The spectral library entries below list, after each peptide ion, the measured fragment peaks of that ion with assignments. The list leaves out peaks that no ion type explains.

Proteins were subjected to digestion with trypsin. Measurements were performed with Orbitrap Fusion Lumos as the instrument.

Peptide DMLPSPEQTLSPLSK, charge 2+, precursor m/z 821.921
> m/z:129.102, rel_int:0.045, ion:y1-H2O
> m/z:130.086, rel_int:0.026, ion:y1-NH3
> m/z:147.112, rel_int:0.045, ion:y1
> m/z:157.097, rel_int:0.111, ion:internal PS-CO
> m/z:167.081, rel_int:0.017, ion:internal PS-H2O
> m/z:173.128, rel_int:0.094, ion:internal LS-CO
> m/z:183.149, rel_int:0.033, ion:internal LP-CO
> m/z:185.092, rel_int:0.146, ion:internal PS
> m/z:199.107, rel_int:0.053, ion:internal PE-CO
> m/z:201.123, rel_int:0.048, ion:internal LS
> m/z:211.144, rel_int:0.036, ion:internal LP
> m/z:216.133, rel_int:0.031, ion:y2-H2O
> m/z:219.079, rel_int:0.592, ion:a2
> m/z:227.102, rel_int:0.106, ion:internal PE
> m/z:234.144, rel_int:0.139, ion:y2
> m/z:247.074, rel_int:0.535, ion:b2
> m/z:298.175, rel_int:0.058, ion:internal LPS
> m/z:314.134, rel_int:0.022, ion:internal SPE
> m/z:342.147, rel_int:0.018, ion:b3-H2O
> m/z:347.227, rel_int:0.019, ion:y3
> m/z:355.160, rel_int:0.130, ion:internal PEQ
> m/z:360.157, rel_int:0.063, ion:b3
> m/z:411.183, rel_int:0.045, ion:internal PSPE
> m/z:444.280, rel_int:0.318, ion:y4
> m/z:456.208, rel_int:0.043, ion:internal PEQT
> m/z:513.303, rel_int:0.029, ion:y5-H2O
> m/z:531.313, rel_int:0.217, ion:y5
> m/z:539.245, rel_int:0.048, ion:internal PSPEQ
> m/z:569.292, rel_int:0.035, ion:internal PEQTL
> m/z:640.292, rel_int:0.024, ion:internal PSPEQT
> m/z:644.396, rel_int:0.092, ion:y6
> m/z:656.323, rel_int:0.076, ion:internal PEQTLS
> m/z:698.881, rel_int:0.033, ion:y13^2+
> m/z:745.446, rel_int:0.184, ion:y7
> m/z:855.485, rel_int:0.018, ion:y8-H2O
> m/z:856.476, rel_int:0.083, ion:y8-NH3
> m/z:873.502, rel_int:0.190, ion:y8
> m/z:1002.548, rel_int:0.098, ion:y9
> m/z:1081.584, rel_int:0.170, ion:y10-H2O
> m/z:1099.596, rel_int:1.000, ion:y10
> m/z:1186.629, rel_int:0.264, ion:y11
> m/z:1265.661, rel_int:0.048, ion:y12-H2O
> m/z:1283.678, rel_int:0.743, ion:y12
How sure: almost certain, 99%

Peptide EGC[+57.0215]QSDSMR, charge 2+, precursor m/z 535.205
> m/z:101.071, rel_int:0.064, ion:immonium Q
> m/z:102.054, rel_int:0.111, ion:a1
> m/z:104.052, rel_int:0.237, ion:immonium M
> m/z:133.043, rel_int:0.446, ion:immonium C(cam)
> m/z:169.060, rel_int:0.166, ion:b2-H2O
> m/z:175.118, rel_int:0.404, ion:y1
> m/z:306.156, rel_int:0.127, ion:y2
> m/z:329.091, rel_int:0.570, ion:b3-H2O
> m/z:393.190, rel_int:0.329, ion:y3
> m/z:433.665, rel_int:0.204, ion:y7-NH3^2+
> m/z:508.219, rel_int:0.305, ion:y4
> m/z:595.249, rel_int:1.000, ion:y5
> m/z:706.281, rel_int:0.242, ion:y6-NH3
> m/z:723.311, rel_int:0.633, ion:y6
How sure: almost certain, 99%